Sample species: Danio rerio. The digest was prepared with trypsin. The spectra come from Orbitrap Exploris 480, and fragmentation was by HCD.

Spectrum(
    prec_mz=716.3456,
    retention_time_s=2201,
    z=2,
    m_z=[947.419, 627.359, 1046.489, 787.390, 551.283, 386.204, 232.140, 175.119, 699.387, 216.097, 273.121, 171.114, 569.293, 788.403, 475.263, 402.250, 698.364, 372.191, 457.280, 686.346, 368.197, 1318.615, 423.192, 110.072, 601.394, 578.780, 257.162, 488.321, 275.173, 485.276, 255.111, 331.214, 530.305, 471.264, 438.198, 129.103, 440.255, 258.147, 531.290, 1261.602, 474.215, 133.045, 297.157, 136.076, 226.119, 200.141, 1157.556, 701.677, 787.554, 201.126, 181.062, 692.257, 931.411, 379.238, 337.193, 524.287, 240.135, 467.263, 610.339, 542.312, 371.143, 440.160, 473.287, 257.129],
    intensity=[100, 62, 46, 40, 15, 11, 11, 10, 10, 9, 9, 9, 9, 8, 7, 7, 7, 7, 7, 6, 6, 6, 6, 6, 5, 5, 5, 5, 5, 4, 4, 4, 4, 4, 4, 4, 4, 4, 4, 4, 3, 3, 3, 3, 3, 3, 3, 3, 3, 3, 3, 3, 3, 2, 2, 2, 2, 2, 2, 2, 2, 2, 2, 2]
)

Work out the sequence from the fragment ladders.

Converting the precursor at m/z 716.3456 (2+) to neutral mass gives 1430.677 Da.

y ions, from the C-terminus, starting at water plus a proton (19.018):
y1 175.119: +156.101 = R
y2 232.140: +57.021 = G
y3 331.214: +99.074 = V
y4 402.250: +71.036 = A
y5 473.287: +71.037 = A
y6 530.305: +57.018 = G
y7 627.359: +97.054 = P
y8 787.390: +160.031 = C(+57.02)
y9 947.419: +160.029 = C(+57.02)
y10 1046.489: +99.070 = V
y ion 1318.615: +272.126 = an unread stretch
Taking the last y ion from MH+ leaves 113.07 = L/I

b ions in order from the N-terminus, measured from a proton (1.007):
b2 171.114: +170.107 = a gap that fits A + V, or G + L/I (order open)
b3 258.147: +87.033 = S
b4 386.204: +128.057 = Q
b5 485.276: +99.072 = V

The complement of y 1318.615 lies 57.04 from b 171.114: G

With a calculated mass of 1430.676 Da, IGSQVC[Carbamidomethyl]C[Carbamidomethyl]PGAAVGR is the matched peptide. The mass differences alone cannot distinguish L from I.

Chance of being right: 0.99
Identified fragments: 947.419 (y9) | 627.359 (y7) | 1046.489 (y10) | 787.390 (y8) | 386.204 (b4) | 232.140 (y2) | 175.119 (y1) | 216.097 (int SQ) | 273.121 (int GSQ) | 171.114 (b2) | 402.250 (y4) | 372.191 (int GSQV) | 457.280 (a5) | 368.197 (b4-18) | 1318.615 (y13) | 485.276 (b5) | 255.111 (int GSQ-18) | 331.214 (y3) | 530.305 (y6) | 258.147 (b3) | 1261.602 (y12) | 474.215 (y9^2+) | 133.045 (imm C(cam)) | 297.157 (int PGAA) | 226.119 (int PGA) | 240.135 (b3-18) | 467.263 (b5-18) | 610.339 (y7-17) | 473.287 (y5)